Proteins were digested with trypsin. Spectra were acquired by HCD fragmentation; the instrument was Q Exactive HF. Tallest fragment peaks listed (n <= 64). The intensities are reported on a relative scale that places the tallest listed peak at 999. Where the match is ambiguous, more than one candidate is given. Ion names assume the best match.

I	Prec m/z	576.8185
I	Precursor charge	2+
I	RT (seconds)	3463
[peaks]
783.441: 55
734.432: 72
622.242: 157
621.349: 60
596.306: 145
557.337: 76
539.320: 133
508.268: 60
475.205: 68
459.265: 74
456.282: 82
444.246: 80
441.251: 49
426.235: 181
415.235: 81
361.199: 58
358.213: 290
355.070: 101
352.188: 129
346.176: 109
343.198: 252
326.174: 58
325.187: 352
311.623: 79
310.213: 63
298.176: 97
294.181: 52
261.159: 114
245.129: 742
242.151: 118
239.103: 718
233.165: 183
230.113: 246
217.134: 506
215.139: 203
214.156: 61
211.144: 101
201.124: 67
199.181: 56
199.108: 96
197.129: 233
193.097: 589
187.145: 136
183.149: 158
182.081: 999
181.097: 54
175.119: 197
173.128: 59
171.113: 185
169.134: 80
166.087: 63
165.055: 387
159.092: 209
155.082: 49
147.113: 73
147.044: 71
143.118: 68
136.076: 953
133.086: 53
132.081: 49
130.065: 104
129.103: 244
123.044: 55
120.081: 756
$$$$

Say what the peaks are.
y1 +Y 182.081
y2 +G 239.103
y3 +I 352.188
y5 +PF 596.306
b2 +IT 215.139
b3 +Q 343.198
b4 +L 456.282
b2-H2O 197.129
b3-H2O 325.187
b3-NH3 326.174
b5-H2O 539.320
b7-H2O 783.441
a2 187.145
internal IG-CO 143.118
internal IG 171.113
internal TP-H2O 181.097
internal TP 199.108
internal QL-CO 214.156
internal PF-CO 217.134
internal TQ 230.113
internal FI-CO 233.165
internal QL 242.151
internal PF 245.129
internal FI 261.159
internal TPF 346.176
internal PFI 358.213
internal PFIG 415.235
internal TQLT 444.246
internal LTPF 459.265
F immonium 120.081
Y immonium 136.076

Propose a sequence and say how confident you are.
1. ITQLTPFIGY - 99%

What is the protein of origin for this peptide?
Long-chain fatty acid transport protein 2 (Slc27a2, O35488), residues 429 to 438.

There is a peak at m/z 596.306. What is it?
The peak at m/z 596.306 comes from y5, that is, the last 5 residues (PFIGY), charge 1+.

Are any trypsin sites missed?
It has none.

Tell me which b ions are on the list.
b2, b3 and b4.